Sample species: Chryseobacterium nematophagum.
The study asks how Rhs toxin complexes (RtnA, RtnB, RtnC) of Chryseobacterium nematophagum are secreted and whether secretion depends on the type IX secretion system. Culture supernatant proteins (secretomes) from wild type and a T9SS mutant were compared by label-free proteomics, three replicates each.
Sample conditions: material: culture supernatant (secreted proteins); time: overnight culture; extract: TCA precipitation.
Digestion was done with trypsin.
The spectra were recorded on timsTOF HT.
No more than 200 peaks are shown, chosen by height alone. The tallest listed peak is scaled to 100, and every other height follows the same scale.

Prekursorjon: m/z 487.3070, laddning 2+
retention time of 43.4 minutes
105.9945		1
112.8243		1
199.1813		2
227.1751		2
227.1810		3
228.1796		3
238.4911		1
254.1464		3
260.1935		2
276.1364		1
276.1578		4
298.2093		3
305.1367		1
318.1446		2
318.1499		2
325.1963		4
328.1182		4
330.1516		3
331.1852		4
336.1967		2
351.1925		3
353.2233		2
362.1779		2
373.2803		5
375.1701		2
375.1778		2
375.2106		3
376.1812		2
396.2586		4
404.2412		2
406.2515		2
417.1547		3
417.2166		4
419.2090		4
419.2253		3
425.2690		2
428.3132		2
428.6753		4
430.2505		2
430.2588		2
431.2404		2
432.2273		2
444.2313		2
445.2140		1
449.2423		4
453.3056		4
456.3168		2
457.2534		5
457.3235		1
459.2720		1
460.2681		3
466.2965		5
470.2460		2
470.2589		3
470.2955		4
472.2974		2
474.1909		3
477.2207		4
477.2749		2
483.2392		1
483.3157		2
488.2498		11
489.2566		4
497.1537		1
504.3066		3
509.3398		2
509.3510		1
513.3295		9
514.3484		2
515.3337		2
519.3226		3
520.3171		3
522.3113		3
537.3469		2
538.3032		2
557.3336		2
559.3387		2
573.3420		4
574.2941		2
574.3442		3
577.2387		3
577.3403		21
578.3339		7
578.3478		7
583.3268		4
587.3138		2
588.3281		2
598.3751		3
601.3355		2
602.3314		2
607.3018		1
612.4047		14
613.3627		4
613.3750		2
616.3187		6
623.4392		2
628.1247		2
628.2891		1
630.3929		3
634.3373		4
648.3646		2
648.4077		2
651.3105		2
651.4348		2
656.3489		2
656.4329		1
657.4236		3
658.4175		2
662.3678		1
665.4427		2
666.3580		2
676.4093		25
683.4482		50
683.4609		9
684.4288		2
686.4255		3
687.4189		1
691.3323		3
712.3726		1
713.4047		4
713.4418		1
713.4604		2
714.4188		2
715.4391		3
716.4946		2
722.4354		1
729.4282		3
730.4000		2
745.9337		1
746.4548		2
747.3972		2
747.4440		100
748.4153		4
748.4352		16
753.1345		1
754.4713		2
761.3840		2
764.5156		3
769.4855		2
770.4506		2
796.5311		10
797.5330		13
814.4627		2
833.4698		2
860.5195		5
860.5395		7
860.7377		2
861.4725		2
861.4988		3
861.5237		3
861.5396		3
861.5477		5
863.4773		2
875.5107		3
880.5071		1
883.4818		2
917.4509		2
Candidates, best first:
#1 LLAVGM[+15.9949]LIK - very strong, 99%
Chemical formula: C45H84N10O11S
Mass error: -4.9 ppm
Bonds covered: 7 of 8
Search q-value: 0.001
Assigned peaks: [(260.1935, "y2+"), (373.2803, "y3+"), (520.3171, "y4+"), (577.3403, "y5+"), (676.4093, "y6+"), (747.4440, "y7+"), (860.5195, "y8+"), (227.1751, "b2+"), (298.2093, "b3+"), (601.3355, "b6+"), (714.4188, "b7+"), (456.3168, "y4-CH4SO+"), (612.4047, "y6-CH4SO+"), (683.4482, "y7-CH4SO+"), (796.5311, "y8-CH4SO+"), (583.3268, "b6-H2O+"), (199.1813, "a2+"), (573.3420, "a6+"), (686.4255, "a7+"), (318.1499, "internal GM[+15.9949]L"), (375.1701, "internal AVGM[+15.9949]"), (417.2166, "internal VGM[+15.9949]L"), (574.3442, "a6+ isotope"), (578.3478, "y5+ isotope")]